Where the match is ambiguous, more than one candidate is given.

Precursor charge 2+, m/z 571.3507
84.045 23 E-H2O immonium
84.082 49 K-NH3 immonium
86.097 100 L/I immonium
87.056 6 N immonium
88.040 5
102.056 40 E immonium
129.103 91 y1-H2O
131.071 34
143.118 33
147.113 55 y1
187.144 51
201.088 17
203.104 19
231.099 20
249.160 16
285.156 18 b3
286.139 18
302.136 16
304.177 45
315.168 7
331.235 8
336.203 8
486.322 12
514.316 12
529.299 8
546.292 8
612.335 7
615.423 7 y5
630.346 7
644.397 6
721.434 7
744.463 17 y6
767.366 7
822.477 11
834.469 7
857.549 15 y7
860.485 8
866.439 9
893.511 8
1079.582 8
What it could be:
- GNILEIINKK: highly likely, 90%
PTMs: none | Calculated monoisotopic mass: 1140.6867 Da | Precursor mass error: +0.2 ppm | Explained intensity: 50% | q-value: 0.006 | Observed mass: 1140.687 Da

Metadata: organism=Plasmodium falciparum 3D7. The study identifies proteins associated with var virulence gene regulatory elements in Plasmodium falciparum by targeting a tagged, catalytically inactive Cas9 to var promoters or introns, cross-linking, and immunoprecipitating chromatin for label-free proteomics. A non-targeted dCas9 strain served as background control, with replicate immunoprecipitations per strain. Conditions of this sample: strain: 3D7. The digest was prepared with trypsin. Spectra were recorded on Q Exactive HF-X using HCD fragmentation.